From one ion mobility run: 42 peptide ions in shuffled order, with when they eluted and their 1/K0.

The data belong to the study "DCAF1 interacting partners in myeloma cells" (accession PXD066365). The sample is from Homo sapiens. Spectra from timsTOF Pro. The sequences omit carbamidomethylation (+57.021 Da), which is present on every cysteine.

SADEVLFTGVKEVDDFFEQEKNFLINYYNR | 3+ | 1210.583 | 118.7 min | 1.215
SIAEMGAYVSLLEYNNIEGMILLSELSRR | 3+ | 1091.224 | 118.7 min | 1.291
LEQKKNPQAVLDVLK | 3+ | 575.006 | 58.7 min | 0.783
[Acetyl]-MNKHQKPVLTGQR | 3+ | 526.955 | 32.4 min | 0.759
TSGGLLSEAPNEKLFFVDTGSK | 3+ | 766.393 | 93.1 min | 0.911
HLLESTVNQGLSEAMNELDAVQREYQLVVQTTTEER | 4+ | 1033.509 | 117.1 min | 1.179
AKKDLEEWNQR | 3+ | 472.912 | 33.4 min | 0.760
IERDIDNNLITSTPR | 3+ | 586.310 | 58.9 min | 0.801
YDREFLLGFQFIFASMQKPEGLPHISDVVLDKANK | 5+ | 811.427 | 110.8 min | 1.003
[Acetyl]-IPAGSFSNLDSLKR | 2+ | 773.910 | 92.0 min | 1.009
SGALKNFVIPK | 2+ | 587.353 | 57.5 min | 0.909
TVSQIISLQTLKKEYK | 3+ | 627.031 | 71.2 min | 0.865
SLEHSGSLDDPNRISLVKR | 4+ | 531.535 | 52.3 min | 0.804
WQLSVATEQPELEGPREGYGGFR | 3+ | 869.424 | 89.6 min | 0.934
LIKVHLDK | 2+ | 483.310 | 36.2 min | 0.818
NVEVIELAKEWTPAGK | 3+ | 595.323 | 91.9 min | 0.880
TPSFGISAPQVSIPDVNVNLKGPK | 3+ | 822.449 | 95.8 min | 1.008
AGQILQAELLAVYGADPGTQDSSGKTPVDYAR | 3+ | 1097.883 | 98.0 min | 1.086
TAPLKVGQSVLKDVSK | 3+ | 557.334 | 61.2 min | 0.827
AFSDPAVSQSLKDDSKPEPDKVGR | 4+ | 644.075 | 54.8 min | 0.898
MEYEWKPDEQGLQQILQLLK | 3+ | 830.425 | 112.0 min | 0.930
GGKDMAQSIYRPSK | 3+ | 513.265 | 37.3 min | 0.802
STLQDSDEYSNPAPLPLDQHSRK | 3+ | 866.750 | 61.4 min | 0.956
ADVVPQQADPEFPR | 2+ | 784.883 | 67.3 min | 0.988
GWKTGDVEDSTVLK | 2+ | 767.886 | 57.7 min | 0.990
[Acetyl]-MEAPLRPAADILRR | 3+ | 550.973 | 82.6 min | 0.843
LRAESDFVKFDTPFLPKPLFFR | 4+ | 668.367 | 101.9 min | 0.950
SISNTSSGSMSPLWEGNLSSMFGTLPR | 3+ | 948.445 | 109.6 min | 1.030
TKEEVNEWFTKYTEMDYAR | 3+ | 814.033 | 86.8 min | 0.928
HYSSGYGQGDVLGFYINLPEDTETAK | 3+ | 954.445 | 98.6 min | 1.014
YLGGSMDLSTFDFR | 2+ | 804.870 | 98.0 min | 1.033
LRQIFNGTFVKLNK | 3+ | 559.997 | 68.1 min | 0.832
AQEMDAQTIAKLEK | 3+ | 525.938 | 58.2 min | 0.803
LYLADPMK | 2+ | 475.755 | 65.5 min | 0.823
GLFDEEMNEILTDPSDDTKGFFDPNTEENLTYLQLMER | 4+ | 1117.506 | 115.0 min | 1.044
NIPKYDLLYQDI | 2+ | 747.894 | 93.5 min | 0.992
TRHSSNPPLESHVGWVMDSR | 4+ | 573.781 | 56.6 min | 0.839
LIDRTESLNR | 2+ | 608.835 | 37.5 min | 0.911
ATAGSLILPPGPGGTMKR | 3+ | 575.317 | 64.3 min | 0.830
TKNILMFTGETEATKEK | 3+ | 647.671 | 56.4 min | 0.879
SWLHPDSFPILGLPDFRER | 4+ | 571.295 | 103.5 min | 0.894
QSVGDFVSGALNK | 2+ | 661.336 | 77.4 min | 0.934